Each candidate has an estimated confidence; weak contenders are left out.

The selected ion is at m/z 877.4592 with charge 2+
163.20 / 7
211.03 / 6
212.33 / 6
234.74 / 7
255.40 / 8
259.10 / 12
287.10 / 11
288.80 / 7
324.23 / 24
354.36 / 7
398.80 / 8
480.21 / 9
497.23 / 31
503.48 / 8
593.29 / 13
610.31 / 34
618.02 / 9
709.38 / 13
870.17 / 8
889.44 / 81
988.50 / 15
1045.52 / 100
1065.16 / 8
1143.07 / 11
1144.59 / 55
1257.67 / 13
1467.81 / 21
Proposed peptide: [+57.0215]-NDPLLVGVPASENPFK [20%]; ND[+57.0215]PLLVGVPASENPFK [15%]
Measured neutral mass: 1752.904 Da
Fragment annotation (top candidate):
259.10 a2
287.10 b2
324.23 internal PLL
480.21 b4-NH3
497.23 b4
593.29 b5-NH3
610.31 b5
709.38 b6
889.44 y8
988.50 y9
1045.52 y10
1144.59 y11
1257.67 y12
1467.81 y14

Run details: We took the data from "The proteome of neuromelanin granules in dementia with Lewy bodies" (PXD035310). Sample from Homo sapiens. Proteins were cut into peptides with trypsin. Which instrument and fragmentation? Orbitrap Fusion Lumos and HCD.